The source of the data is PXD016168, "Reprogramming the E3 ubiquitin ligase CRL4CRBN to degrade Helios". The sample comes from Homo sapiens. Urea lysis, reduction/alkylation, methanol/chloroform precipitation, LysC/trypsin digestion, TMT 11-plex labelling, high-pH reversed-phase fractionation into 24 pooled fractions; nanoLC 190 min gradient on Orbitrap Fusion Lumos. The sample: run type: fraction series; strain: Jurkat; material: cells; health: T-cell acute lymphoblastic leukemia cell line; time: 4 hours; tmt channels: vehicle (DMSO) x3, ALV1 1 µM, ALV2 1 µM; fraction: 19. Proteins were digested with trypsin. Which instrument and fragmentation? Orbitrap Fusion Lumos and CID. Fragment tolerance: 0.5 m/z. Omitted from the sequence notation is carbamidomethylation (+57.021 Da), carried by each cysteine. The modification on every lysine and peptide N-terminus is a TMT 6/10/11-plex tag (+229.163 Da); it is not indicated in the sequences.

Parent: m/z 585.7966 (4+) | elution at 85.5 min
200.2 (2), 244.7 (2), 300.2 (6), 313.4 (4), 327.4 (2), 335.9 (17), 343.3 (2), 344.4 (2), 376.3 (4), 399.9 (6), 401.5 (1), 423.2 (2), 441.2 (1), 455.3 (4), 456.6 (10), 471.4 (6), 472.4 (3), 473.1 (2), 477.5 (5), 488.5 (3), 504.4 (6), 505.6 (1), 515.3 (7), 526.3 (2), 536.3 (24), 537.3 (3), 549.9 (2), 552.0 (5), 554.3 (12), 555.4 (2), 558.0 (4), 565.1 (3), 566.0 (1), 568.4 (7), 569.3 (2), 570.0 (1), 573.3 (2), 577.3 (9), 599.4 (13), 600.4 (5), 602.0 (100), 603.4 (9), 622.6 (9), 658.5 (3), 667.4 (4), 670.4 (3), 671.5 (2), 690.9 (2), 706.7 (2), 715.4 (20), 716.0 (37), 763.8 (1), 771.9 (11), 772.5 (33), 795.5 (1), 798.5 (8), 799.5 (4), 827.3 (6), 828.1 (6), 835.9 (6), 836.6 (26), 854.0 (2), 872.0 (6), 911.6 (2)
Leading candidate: LQQAQLWNFHTGSCQHR
Posterior probability: 0.99
Monoisotopic mass: 2339.1545 Da
Mass error: +1.2 ppm
Matched intensity: 23%
Bonds covered: 7 of 16
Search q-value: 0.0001
Residues the ladder does not order: N8-R17
Assignments:
b4++	335.9
b1	343.3
b6++	456.6
b2	471.4
b3	599.4
y10++	622.6
b4	670.4
b4 M+1	671.5
y11++	715.4
y12++	771.9
b5	798.5
b5 M+1	799.5
y13++	835.9
b6	911.6